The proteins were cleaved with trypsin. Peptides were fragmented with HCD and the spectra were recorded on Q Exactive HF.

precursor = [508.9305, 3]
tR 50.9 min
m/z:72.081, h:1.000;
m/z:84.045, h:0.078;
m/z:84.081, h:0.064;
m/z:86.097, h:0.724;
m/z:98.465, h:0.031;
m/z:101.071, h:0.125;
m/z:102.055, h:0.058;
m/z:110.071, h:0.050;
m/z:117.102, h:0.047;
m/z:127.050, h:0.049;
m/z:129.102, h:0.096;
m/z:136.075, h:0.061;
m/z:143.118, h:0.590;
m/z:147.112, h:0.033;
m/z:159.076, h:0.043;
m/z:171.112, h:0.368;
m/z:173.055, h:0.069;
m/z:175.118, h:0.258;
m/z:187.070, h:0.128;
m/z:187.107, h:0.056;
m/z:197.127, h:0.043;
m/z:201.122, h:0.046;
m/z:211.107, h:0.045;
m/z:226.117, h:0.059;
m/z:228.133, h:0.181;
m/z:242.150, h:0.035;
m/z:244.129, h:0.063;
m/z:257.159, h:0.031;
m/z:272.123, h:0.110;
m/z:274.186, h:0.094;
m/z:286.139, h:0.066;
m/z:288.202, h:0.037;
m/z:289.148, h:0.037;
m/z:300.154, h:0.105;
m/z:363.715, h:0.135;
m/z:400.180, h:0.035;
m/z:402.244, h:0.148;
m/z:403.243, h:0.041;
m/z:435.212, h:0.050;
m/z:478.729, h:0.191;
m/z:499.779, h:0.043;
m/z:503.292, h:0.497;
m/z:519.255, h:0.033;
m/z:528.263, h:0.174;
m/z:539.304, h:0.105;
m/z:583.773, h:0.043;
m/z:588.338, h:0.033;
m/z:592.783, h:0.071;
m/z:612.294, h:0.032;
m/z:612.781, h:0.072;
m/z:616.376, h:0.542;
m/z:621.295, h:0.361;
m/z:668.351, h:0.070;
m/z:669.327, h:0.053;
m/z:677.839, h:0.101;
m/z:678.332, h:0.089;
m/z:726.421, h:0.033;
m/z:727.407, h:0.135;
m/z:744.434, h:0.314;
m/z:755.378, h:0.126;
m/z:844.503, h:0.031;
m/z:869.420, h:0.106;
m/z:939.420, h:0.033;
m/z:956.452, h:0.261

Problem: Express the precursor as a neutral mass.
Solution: It is 1523.770 Da, since (m/z − 1.00728) × 3 gives that value.

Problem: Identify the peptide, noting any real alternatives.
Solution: {"AVIGEVSNSEHNLR": "99%"}

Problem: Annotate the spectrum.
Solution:
mz,ion
175.118,y(1)
288.202,y(2)
402.244,y(3)
539.304,y(4)
668.351,y(5)
755.378,y(6)
869.420,y(7)
435.212,y(7)^2
956.452,y(8)
478.729,y(8)^2
528.263,y(9)^2
592.783,y(10)^2
621.295,y(11)^2
677.839,y(12)^2
171.112,b(2)
939.420,y(8)-17
519.255,y(9)-18^2
612.294,y(11)-18^2
612.781,y(11)-17^2
669.327,y(12)-17^2
143.118,a(2)
159.076,internal GE-28
187.070,internal GE
187.107,internal VS
228.133,internal NL
286.139,internal GEV
300.154,internal IGE
72.081,immonium V
84.045,immonium E-18
86.097,immonium L/I
102.055,immonium E
110.071,immonium H

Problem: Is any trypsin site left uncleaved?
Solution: Count: 0.

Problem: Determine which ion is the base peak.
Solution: The ion immonium V gives the peak at m/z 72.081; it corresponds to the immonium ion of valine.

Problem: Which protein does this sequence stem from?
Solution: Large ribosomal subunit protein uL2 (rplB, A0A9E4P1Y3, Candidatus Thiodiazotropha), residues 190 to 203.

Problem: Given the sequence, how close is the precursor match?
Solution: The calculated m/z equals 508.9303; accordingly, the error equals +0.3 ppm.